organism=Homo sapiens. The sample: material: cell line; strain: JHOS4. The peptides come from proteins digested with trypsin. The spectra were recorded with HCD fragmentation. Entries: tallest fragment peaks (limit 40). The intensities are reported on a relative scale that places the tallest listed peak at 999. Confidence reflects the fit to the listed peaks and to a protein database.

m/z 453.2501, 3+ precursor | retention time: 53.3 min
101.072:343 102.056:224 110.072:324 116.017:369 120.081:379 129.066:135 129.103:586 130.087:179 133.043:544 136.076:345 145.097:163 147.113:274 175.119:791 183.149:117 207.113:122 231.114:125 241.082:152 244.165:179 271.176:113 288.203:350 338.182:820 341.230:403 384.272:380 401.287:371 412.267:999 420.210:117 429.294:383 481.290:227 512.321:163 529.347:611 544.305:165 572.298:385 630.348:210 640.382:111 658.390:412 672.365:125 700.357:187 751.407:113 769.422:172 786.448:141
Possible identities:
  RIAAC[Carbamidomethyl]QEQILR [99%]
Error: -0.8 ppm
Matched intensity: 57%
Protein match: Programmed cell death protein 2-like (PDCD2L, Q9BRP1)
Protein positions: 256-266
Neutral mass: 1356.728 Da
Interpreted peaks:
101.072	immonium Q
102.056	immonium E
133.043	immonium C(cam)
175.119	y1
271.176	y2-NH3
288.203	y2
341.230	b3
384.272	a4
401.287	y3
412.267	b4
512.321	y4-NH3
529.347	y4
544.305	a5
572.298	b5
640.382	y5-H2O
658.390	y5
672.365	a6
700.357	b6
769.422	y6-NH3
786.448	y6